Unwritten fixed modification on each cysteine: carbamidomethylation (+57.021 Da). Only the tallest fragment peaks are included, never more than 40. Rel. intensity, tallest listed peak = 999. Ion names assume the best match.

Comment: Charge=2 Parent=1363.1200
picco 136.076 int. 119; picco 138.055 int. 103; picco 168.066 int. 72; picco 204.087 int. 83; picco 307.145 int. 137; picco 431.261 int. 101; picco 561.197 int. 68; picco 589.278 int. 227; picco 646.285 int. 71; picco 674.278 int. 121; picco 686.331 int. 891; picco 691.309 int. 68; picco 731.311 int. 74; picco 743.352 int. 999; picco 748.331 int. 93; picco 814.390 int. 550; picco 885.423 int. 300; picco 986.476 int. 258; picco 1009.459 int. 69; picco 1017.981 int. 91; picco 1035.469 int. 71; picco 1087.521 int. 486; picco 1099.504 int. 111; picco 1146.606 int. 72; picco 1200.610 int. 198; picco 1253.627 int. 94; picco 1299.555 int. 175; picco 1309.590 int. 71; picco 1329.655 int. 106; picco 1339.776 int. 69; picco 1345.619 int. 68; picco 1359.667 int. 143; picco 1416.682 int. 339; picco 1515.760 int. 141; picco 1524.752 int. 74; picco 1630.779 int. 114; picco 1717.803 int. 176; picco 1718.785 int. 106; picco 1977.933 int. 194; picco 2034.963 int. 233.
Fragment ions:
307.145,y(2) +CK
589.278,y(5) +PGQ
686.331,y(6) +P
743.352,y(7) +G
814.390,y(8) +A
885.423,y(9) +A
986.476,y(10) +T
1087.521,y(11) +T
1200.610,y(12) +I
1329.655,y(13) +E
1416.682,y(14) +S
1515.760,y(15) +V
1630.779,y(16) +D
1717.803,y(17) +S
1977.933,y(19) +PY
2034.963,y(20) +G
1017.981,y(20)^2+
1099.504,y(21)^2+ +Y
691.309,b(7)
748.331,b(8) +G
1309.590,b(13)
1009.459,y(20)-NH3^2+
674.278,b(7)-NH3
731.311,b(8)-NH3
136.076,Imm-Y
Ranking:
1. ALNDGGYGPYSDVSEITTAAGPPGQCK, 99%
Mods: only the fixed ones; Calculated monoisotopic mass: 2724.2337 Da; Backbone bonds with an ion: 17 of 26; Protein match: Fibronectin type III domain-containing protein 3B (FNDC3B, Q53EP0); Residues: 745-771; Measured neutral mass: 2724.225 Da; Stretches of unproven order: A1-G6, P9-Y10, P23-Q25, C26-K27

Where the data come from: The sample was sourced from Homo sapiens. Sample conditions: material: cells; extract: HLA class I bound peptides (immunoprecipitation); fraction: SCX fraction 1. These are HCD spectra.